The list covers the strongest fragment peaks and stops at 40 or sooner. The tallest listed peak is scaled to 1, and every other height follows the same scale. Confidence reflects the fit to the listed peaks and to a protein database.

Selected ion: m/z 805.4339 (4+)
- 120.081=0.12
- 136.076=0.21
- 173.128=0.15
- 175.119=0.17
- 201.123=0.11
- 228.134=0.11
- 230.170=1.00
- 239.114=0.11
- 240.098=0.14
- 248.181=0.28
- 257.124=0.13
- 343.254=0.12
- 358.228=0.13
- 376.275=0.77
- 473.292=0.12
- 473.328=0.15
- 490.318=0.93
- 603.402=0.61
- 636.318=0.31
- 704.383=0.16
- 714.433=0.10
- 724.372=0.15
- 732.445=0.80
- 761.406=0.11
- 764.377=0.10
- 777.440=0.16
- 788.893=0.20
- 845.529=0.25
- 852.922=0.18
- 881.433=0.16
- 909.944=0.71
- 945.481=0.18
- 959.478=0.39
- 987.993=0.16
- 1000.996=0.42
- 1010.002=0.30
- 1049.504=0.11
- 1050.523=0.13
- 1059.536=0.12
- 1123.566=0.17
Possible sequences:
- [+229.1629]-QYDQVADRLEEQGGVTVQQIEINK[+229.1629]: 99%
Modified residues: a TMT 6/10/11-plex tag on the N-terminus and a TMT 6/10/11-plex tag on K24; Molecular formula: C133[13C]8H230N36[15N]2O47; Theoretical neutral mass: 3217.6985 Da; Intensity explained: 83%; Protein match: Paramyosin (A0A286QYA2); Protein positions: 64-87; Observed mass: 3217.706 Da; Order taken from the database: Y2-D3, V5-D7, R8-E10
Peak labels: 136.076 is imm Y | 173.128 is internal-VT-CO | 201.123 is internal-VT | 228.134 is internal-QV | 230.170 is cleaved tag | 257.124 is internal-QQ | 358.228 is b1 | 376.275 is y1 | 473.292 is y2-NH3 | 490.318 is y2 | 603.402 is y3 | 636.318 is b3 | 714.433 is y4-H2O | 724.372 is b10²⁺ | 732.445 is y4 | 764.377 is b4 | 788.893 is b11²⁺ | 845.529 is y5 | 852.922 is b12²⁺ | 881.433 is b13²⁺ | 909.944 is b14²⁺ | 959.478 is b15²⁺ | 1000.996 is b16-H2O²⁺ | 1010.002 is b16²⁺ | 1049.504 is b7 | 1050.523 is b17-H2O²⁺ | 1059.536 is b17²⁺ | 1123.566 is b18²⁺

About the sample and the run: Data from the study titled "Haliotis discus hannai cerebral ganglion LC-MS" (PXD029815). The sample comes from Haliotis discus hannai. The sample: run type: fraction series; material: cerebral ganglion; time of day: 00:00 (group D) and 12:00 (group L) mixed in TMT set. Protein digestion was performed with trypsin. Instrument: LTQ FT, HCD.